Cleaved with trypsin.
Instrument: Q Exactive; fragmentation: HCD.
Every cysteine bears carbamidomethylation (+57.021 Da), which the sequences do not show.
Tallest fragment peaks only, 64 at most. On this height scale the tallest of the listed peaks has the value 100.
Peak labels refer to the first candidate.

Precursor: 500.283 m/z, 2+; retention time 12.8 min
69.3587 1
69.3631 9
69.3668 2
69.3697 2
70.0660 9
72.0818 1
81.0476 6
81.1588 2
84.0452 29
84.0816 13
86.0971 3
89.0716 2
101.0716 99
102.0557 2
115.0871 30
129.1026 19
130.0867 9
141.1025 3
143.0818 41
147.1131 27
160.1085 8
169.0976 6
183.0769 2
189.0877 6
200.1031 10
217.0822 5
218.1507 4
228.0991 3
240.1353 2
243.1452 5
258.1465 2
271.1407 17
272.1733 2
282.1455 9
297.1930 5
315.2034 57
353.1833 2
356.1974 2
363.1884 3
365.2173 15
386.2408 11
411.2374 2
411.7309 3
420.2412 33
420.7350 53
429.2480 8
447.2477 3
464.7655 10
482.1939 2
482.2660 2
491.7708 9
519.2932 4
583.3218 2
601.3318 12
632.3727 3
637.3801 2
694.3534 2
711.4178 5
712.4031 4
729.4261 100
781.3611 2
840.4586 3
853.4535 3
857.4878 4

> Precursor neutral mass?
998.551 Da; that is (m/z − 1.00728) times 2.

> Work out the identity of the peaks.
| m/z | ion |
|---|---|
| 147.1131 | y1 |
| 363.1884 | y3 |
| 519.2932 | y4 |
| 632.3727 | y5 |
| 729.4261 | y6 |
| 365.2173 | y6++ |
| 857.4878 | y7 |
| 429.2480 | y7++ |
| 464.7655 | y8++ |
| 143.0818 | b2 |
| 271.1407 | b3 |
| 637.3801 | b6 |
| 853.4535 | b8 |
| 129.1026 | y1-H2O |
| 130.0867 | y1-NH3 |
| 258.1465 | y2-H2O |
| 711.4178 | y6-H2O |
| 712.4031 | y6-NH3 |
| 840.4586 | y7-NH3 |
| 420.2412 | y7-H2O++ |
| 420.7350 | y7-NH3++ |
| 115.0871 | a2 |
| 243.1452 | a3 |
| 491.7708 | precursor-NH3++ |
| 189.0877 | internal SE-CO |
| 200.1031 | internal AQ |
| 217.0822 | internal SE |
| 583.3218 | internal PLRSE |
| 70.0660 | imm P |
| 84.0452 | imm E-H2O |
| 84.0816 | imm K-NH3 |
| 86.0971 | imm L/I |
| 101.0716 | imm Q |
| 102.0557 | imm E |

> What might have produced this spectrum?
AAQPLRSEK (prob. 0.99)

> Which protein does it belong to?
Solute carrier organic anion transporter family member 1B2 (Slco1b2, Q9JJL3), residues 10 to 18.

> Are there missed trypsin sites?
Missed after R6; count 1.